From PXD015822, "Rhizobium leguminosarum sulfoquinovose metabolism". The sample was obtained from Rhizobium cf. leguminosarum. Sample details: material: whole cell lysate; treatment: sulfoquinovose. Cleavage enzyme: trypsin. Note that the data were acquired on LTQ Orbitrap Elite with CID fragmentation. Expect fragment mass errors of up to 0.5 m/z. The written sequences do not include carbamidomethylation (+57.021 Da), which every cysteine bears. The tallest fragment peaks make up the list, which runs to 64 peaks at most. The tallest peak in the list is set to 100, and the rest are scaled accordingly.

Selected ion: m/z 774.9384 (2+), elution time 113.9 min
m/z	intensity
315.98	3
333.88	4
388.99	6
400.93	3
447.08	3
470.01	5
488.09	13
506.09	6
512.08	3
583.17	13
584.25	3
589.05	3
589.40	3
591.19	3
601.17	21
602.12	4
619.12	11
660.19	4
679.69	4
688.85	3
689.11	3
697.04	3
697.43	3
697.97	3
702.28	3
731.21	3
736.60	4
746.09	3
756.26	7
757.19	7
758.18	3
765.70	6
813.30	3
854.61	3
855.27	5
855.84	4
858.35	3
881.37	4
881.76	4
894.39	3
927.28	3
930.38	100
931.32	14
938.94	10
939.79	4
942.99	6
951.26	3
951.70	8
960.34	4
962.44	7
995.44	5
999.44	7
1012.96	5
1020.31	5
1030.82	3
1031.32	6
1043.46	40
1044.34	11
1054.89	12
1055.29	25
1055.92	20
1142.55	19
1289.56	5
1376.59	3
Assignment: TASFVLPMLSLLEK
Estimated probability: 0.99
Modifications: none; Theoretical neutral mass: 1547.8633 Da; Backbone bonds with an ion: 7 of 13; Precursor neutral mass: 1547.862 Da
Peak annotations: 488.09 b5-H2O, 506.09 b5, 591.19 a6, 601.17 b6-H2O, 602.12 b6-H2O 13C, 619.12 b6, 688.85 y12 2+, 702.28 y6, 930.38 y8, 931.32 y8 13C, 960.34 b9, 1043.46 y9, 1044.34 y9 13C, 1142.55 y10, 1289.56 y11, 1376.59 y12